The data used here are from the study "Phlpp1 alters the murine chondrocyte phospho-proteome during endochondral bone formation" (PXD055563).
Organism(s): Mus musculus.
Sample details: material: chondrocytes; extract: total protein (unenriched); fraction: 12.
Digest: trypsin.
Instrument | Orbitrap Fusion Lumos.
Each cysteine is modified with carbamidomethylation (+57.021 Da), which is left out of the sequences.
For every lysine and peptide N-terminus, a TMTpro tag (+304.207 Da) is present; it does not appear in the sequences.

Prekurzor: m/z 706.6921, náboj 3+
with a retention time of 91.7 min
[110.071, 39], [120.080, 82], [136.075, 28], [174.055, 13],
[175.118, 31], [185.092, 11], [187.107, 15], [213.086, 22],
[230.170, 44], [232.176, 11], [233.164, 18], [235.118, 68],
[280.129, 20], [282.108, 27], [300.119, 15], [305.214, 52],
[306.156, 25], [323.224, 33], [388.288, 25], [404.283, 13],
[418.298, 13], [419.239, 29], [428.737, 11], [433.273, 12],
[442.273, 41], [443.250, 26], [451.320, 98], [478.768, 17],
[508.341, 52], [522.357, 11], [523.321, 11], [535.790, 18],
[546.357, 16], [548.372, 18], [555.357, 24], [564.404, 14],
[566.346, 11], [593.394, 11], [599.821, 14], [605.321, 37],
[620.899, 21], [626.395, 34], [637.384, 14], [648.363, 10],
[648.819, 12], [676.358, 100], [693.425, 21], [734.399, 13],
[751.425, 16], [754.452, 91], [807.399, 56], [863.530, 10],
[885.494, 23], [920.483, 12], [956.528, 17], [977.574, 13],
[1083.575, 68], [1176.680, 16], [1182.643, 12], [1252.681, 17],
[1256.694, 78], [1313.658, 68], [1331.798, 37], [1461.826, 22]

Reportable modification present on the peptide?
No reportable modification.

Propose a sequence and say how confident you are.
1. HIAQMANQDPDSILFN: 99%

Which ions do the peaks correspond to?
280.13 (y2 +FN); 442.27 (b1 +H); 555.36 (b2 +I); 626.40 (b3 +A); 754.45 (b4 +Q); 885.49 (b5 +M); 443.25 (b5²⁺); 956.53 (b6 +A); 478.77 (b6²⁺); 535.79 (b7²⁺ +N); 599.82 (b8²⁺ +Q); 1313.66 (b9 +D); 648.82 (b9-NH3²⁺); 282.11 (internal PDS-H2O); 300.12 (internal PDS); 110.07 (immonium H); 120.08 (immonium F); 305.21 (intact tag)

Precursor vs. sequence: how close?
The mass error is +0.4 ppm, as the calculated m/z is 706.6918.